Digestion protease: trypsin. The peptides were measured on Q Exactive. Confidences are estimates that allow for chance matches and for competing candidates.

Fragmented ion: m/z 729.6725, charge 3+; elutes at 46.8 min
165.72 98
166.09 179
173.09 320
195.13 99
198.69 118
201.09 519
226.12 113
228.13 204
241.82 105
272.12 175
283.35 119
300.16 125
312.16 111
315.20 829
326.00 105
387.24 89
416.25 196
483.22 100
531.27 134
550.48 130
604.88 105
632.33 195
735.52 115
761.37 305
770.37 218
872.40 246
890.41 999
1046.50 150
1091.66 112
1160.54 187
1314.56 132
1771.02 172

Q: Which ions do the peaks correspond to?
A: 315.20 [y3+] | 416.25 [y4+] | 531.27 [y5+] | 632.33 [y6+] | 761.37 [y7+] | 890.41 [y8+] | 1046.50 [y10+] | 1160.54 [y11+] | 201.09 [b2+] | 300.16 [b3+] | 770.37 [b8+] | 872.40 [y8-H2O+] | 173.09 [a2+] | 228.13 [int(VQ)] | 272.12 [int(AEA)]

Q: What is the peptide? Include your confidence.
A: AEVQAEAAAADNGVEETDTPAK
Conf.: confident

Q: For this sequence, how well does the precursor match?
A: Compared with the calculated m/z (729.6731), the error amounts to -0.8 ppm.

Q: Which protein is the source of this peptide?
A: Nucleolar protein 56 (NOL5A, E6ZG23), residues 492 to 513; it is shared, with other genes numbering 1.